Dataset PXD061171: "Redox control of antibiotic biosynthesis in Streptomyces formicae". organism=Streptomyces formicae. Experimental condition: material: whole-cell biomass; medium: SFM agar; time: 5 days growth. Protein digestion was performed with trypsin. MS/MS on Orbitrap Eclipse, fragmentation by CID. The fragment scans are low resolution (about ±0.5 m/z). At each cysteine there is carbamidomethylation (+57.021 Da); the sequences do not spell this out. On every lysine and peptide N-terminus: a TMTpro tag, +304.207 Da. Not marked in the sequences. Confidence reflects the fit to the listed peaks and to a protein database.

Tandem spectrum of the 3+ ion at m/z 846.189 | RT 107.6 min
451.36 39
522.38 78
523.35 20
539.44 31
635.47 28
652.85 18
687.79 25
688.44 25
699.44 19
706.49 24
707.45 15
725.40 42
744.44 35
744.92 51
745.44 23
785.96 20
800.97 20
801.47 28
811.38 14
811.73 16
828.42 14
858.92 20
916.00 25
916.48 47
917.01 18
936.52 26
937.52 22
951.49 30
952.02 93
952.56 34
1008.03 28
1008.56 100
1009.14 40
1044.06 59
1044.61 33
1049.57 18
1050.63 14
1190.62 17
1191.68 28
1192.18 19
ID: GKAPDLLALLDDALAK (0.99)
Theoretical neutral mass: 2535.5458 Da | Bond coverage: 9 of 15 | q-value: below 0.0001 | Source protein: Putative D-aminoacylase (KY5_5126c, A0A291QF86) | Protein's organism: Streptomyces formicae
Peak identities:
451.36 39 y1
522.38 78 y2
523.35 20 y2 13C
539.44 31 b5²⁺
635.47 28 y3
652.85 18 n/a
687.79 25 n/a
688.44 25 n/a
699.44 19 n/a
706.49 24 y4
707.45 15 y4 13C
725.40 42 n/a
744.44 35 n/a
744.92 51 b9²⁺
745.44 23 n/a
785.96 20 n/a
800.97 20 n/a
801.47 28 b10²⁺
811.38 14 n/a
811.73 16 n/a
828.42 14 n/a
858.92 20 b11²⁺
916.00 25 n/a
916.48 47 b12²⁺
917.01 18 n/a
936.52 26 y6
937.52 22 n/a
951.49 30 n/a
952.02 93 b13²⁺
952.56 34 n/a
1008.03 28 n/a
1008.56 100 b14²⁺
1009.14 40 n/a
1044.06 59 b15²⁺
1044.61 33 n/a
1049.57 18 y7
1050.63 14 y7 13C
1190.62 17 b6
1191.68 28 n/a
1192.18 19 n/a